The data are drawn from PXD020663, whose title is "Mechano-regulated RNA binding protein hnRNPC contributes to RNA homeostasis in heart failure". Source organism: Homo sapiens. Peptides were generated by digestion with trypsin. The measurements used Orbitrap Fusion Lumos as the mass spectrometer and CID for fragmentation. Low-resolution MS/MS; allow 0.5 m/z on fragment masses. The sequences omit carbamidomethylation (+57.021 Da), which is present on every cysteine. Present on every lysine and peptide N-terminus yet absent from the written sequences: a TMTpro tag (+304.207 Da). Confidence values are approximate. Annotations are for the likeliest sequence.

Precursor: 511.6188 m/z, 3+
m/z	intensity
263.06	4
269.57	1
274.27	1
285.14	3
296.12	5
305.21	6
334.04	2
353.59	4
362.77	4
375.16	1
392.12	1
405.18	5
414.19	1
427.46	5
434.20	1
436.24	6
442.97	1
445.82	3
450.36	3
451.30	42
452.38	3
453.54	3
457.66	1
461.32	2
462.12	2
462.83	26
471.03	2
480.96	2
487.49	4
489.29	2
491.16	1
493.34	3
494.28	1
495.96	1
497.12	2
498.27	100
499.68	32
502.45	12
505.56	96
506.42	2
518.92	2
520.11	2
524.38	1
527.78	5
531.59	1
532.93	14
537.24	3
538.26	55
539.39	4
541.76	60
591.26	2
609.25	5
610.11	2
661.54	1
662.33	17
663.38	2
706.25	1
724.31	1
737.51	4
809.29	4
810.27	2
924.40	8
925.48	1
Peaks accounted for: y1 451.30, y2 538.26, y3 609.25, y3++ 305.21, y4++ 362.77, y5++ 436.24, b3 662.33, b4 809.29, b4++ 405.18, b5 924.40, b5++ 462.83, b6++ 498.27, b7++ 541.76, y3-H2O 591.26, b7-H2O++ 532.93, precursor-H2O+++ 505.56, y1 isotope 452.38, y2 isotope 539.39, y3 isotope 610.11, b3 isotope 663.38, b4 isotope 810.27, b5 isotope 925.48
Candidate sequences:
  EVEFDASK - confident
Chemical formula: C56[13C]14H111N11[15N]4O22
Monoisotopic mass: 1531.8379 Da
Error: -2.2 ppm
Cleavages seen: 5 of 7
Protein's organism: Homo sapiens
Observed mass: 1531.835 Da
Order not shown by the fragments: E1-E3